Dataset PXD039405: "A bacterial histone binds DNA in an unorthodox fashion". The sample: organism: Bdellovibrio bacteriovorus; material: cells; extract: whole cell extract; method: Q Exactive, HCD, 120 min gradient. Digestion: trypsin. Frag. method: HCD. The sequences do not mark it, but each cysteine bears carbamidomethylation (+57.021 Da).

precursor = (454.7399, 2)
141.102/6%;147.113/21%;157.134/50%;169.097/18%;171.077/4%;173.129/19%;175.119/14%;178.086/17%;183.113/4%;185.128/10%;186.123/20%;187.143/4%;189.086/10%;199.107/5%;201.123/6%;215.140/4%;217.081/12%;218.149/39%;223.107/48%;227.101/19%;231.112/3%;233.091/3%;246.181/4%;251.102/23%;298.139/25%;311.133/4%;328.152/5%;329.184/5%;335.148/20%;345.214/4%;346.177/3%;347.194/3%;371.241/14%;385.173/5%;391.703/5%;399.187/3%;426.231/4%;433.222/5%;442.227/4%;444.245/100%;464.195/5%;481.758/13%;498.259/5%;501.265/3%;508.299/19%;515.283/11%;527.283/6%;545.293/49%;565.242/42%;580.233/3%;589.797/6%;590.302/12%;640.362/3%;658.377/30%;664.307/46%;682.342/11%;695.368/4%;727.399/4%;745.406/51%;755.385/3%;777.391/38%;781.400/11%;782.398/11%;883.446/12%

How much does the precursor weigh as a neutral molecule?
907.465 Da. Working: subtract the proton mass 1.00728 from the m/z, then multiply by 2.

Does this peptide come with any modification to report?
No modification to report.

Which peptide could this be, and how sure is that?
YSITPEAK, firm

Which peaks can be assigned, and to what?
  444.245 y(4)
  745.406 y(7)
  545.293 y(5)
  223.107 a(2)
  218.149 y(2)
  658.377 y(6)
  298.139 PEA internal
  251.102 b(2)
  147.113 y(1)
  227.101 PE internal
  527.283 y(5)-H2O
  201.123 y(2)-NH3
  328.152 TPE internal
  199.107 TP internal
  329.184 y(3)-H2O
  187.143 IT-CO internal
  215.140 IT internal
  727.399 y(7)-H2O
  426.231 y(4)-H2O
  346.177 b(3)-H2O
  347.194 y(3)
  399.187 TPEA internal
  640.362 y(6)-H2O
  233.091 b(2)-H2O

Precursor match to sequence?
Theory gives m/z 454.7398; the error is then +0.2 ppm.

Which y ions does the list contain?
y1, y2, y3, y4, y5, y6 and y7.